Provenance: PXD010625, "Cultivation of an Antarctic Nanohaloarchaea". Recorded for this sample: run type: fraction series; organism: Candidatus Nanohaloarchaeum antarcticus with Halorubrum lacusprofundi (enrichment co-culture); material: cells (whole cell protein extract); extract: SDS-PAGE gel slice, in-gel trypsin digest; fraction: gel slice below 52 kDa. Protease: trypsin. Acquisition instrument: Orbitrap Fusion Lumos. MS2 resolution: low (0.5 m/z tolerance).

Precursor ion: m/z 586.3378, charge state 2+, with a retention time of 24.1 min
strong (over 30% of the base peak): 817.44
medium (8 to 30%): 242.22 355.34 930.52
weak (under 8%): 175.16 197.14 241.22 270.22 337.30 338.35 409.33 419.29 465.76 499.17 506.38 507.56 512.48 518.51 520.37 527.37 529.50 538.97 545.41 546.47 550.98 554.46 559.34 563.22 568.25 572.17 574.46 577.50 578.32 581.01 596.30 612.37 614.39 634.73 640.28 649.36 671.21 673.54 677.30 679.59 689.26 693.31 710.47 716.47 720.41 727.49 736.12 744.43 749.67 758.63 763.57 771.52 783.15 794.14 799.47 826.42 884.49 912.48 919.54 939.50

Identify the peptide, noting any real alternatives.
#1 LKIPAETQSGK [confident]

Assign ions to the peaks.
242.22  b2
337.30  b3-H2O
355.34  b3
409.33  y8²⁺
465.76  y9²⁺
520.37  y5
649.36  y6
720.41  y7
799.47  y8-H2O
817.44  y8
930.52  y9

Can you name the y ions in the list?
y5, y6, y7, y8 and y9.

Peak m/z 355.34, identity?
It is b3 at m/z 355.34: the first 3 residues (LKI), charge 1+.